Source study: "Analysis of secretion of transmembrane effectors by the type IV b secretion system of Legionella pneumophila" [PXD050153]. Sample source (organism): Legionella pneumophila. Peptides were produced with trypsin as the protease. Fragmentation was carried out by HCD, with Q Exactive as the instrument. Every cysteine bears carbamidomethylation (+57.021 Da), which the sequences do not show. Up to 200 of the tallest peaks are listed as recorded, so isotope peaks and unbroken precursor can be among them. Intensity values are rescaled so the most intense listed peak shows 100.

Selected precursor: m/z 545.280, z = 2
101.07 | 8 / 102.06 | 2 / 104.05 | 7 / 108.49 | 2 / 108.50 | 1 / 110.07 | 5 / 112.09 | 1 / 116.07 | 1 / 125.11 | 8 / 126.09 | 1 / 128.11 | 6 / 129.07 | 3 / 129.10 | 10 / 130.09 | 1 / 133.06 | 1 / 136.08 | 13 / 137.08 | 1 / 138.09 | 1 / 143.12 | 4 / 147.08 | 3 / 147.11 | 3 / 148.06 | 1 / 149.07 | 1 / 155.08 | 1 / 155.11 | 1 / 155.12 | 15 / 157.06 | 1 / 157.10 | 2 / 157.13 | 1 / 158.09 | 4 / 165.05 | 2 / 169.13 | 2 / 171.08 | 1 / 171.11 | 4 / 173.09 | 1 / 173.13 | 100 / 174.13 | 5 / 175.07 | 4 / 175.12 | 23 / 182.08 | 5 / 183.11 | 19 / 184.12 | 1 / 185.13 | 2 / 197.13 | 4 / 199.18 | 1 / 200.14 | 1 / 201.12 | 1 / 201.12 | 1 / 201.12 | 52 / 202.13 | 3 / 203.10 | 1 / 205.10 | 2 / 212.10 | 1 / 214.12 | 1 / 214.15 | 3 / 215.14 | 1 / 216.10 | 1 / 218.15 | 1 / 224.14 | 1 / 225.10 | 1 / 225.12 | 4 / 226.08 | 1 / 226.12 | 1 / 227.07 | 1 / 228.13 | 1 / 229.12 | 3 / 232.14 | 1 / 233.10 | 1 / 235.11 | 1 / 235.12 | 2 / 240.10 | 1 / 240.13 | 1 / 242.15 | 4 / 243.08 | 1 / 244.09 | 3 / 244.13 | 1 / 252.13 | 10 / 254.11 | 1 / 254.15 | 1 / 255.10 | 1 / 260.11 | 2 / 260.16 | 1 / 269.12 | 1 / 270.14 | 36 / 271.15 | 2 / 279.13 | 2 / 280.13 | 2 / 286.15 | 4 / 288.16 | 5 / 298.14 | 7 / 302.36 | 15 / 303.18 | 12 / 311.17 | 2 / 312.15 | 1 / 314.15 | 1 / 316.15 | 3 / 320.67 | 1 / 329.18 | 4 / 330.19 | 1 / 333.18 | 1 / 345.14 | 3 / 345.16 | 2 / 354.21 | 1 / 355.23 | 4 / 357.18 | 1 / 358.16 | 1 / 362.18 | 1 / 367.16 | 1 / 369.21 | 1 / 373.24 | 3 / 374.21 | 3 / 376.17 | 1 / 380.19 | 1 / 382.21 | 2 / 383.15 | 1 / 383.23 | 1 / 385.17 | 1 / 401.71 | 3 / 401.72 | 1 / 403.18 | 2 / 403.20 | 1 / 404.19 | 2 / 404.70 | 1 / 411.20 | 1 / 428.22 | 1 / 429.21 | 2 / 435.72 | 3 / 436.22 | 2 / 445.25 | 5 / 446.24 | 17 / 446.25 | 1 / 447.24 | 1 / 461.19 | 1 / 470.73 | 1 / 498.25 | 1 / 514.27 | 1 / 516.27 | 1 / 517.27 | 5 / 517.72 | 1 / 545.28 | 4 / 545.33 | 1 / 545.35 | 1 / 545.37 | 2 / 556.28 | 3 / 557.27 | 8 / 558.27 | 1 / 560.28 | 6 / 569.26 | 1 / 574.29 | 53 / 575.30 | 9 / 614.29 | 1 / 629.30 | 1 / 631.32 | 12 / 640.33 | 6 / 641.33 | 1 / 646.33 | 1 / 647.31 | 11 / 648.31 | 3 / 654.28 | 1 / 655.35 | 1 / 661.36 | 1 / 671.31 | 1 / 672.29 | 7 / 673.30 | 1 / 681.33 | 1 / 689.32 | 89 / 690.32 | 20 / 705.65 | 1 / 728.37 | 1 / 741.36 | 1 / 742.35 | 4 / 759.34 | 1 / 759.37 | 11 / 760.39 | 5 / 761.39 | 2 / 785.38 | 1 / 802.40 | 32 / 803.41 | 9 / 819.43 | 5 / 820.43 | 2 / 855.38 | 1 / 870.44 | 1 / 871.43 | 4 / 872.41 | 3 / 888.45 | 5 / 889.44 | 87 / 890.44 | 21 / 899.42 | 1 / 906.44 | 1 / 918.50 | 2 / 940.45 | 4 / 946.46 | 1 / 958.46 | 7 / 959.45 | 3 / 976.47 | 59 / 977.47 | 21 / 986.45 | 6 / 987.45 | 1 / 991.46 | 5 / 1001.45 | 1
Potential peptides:
- LSSLDQE(me)QR: 90%
Mods: methylation on E7
Molecular formula: C44H76N14O18
Bond coverage: 8 of 8
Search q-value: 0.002
Order taken from the database: none
Peak labels: 175.12: y1 | 303.18: y2 | 446.24: y3 | 574.29: y4 | 689.32: y5 | 345.16: y5^2+ | 802.40: y6 | 401.71: y6^2+ | 889.44: y7 | 976.47: y8 | 201.12: b2 | 288.16: b3 | 516.27: b5 | 158.09: y1-NH3 | 286.15: y2-NH3 | 428.22: y3-H2O | 429.21: y3-NH3 | 556.28: y4-H2O | 557.27: y4-NH3 | 279.13: y4-NH3^2+ | 671.31: y5-H2O | 672.29: y5-NH3 | 785.38: y6-NH3 | 871.43: y7-H2O | 872.41: y7-NH3 | 436.22: y7-H2O^2+ | 958.46: y8-H2O | 183.11: b2-H2O | 270.14: b3-H2O | 383.23: b4-H2O | 498.25: b5-H2O | 173.13: a2 | 260.16: a3 | 545.28: precursor^2+ | 147.08: int(SS-CO) | 157.06: int(SS-H2O) | 175.07: int(SS) | 216.10: int(DQ-CO) | 229.12: int(LD) | 244.09: int(DQ) | 298.14: int(SLD-H2O) | 316.15: int(SLD) | 357.18: int(LDQ) | 403.18: int(SSLD) | 101.07: Imm-Q | 112.09: Imm-R-NH3 | 174.13: a2 13C | 184.12: b2-H2O 13C | 202.13: b2 13C | 271.15: b3-H2O 13C | 447.24: y3 13C | 558.27: y4-NH3 13C | 575.30: y4 13C | 673.30: y5-NH3 13C | 690.32: y5 13C | 803.41: y6 13C | 890.44: y7 13C | 977.47: y8 13C